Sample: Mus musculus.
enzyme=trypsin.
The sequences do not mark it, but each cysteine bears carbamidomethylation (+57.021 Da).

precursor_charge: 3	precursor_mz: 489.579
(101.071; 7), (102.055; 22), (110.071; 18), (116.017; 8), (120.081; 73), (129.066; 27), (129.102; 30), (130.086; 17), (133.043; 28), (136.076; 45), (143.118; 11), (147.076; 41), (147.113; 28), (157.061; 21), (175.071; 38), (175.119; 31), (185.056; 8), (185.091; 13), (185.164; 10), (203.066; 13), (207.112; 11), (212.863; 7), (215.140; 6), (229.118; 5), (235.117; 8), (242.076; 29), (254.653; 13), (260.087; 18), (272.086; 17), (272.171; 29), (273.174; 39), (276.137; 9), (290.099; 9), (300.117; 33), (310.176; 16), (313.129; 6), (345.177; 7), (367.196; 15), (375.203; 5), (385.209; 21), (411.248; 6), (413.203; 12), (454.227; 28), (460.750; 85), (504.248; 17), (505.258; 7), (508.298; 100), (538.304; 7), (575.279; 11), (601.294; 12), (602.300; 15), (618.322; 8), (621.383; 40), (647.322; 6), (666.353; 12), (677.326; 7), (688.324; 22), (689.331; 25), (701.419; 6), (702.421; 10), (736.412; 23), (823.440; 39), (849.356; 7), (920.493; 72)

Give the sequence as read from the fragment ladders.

For the precursor at m/z 489.579 in charge state 3+, the neutral mass is 1465.715 Da.

With water plus a proton (19.018) as the starting point, the y ladder from the C-terminus reads:
y1 175.119: +156.101 = R
y3 411.248: +236.129 = possibly H + V
y4 508.298: +97.050 = P
y5 621.383: +113.085 = L/I
y6 736.412: +115.029 = D
y7 823.440: +87.028 = S
y8 920.493: +97.053 = P
From the final y ion to the full peptide (MH+): 546.23 = a gap, not read here

b series, N-terminal end first, starting from the mass of a proton (1.007):
b2 175.071: +174.064 = possibly S + S
b3 290.099: +115.028 = D

From b 290.099, y 920.493 and the neutral mass: 257.14 = possibly E + K, or R + T

Together the steps give {174.064}D{257.14}PSDLP{236.129}R, with each open stretch written as its mass. L is written for L/I.

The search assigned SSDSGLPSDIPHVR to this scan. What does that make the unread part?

Gap 174.064 -> SS (174.064)
Gap 257.14 -> SGL (257.138)
Gap 236.129 -> HV (236.127)
Whole peptide: calculated 1465.716 Da, measured 1465.715.

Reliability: 99%
Annotated peaks:
imm. H: 110.071
a2: 147.076
b2-H2O: 157.061
b2: 175.071
y1: 175.119
SD-H2O internal: 185.056
PS internal: 185.091
SD internal: 203.066
DI internal: 229.118
PH internal: 235.117
DSG-H2O internal: 242.076
y4²⁺: 254.653
DSG internal: 260.087
b3-H2O: 272.086
b3: 290.099
PSD internal: 300.117
y3: 411.248
LPSD internal: 413.203
y8²⁺: 460.750
y4: 508.298
y5: 621.383
y6: 736.412
y7: 823.440
y8: 920.493
Another precursor seems to contribute: M(+15.99)KVELCSFSGYK [z=3] - y1 147.113, b2 276.137, y2 310.176, y3 367.196, y4 454.227, b4 504.248, y5 601.294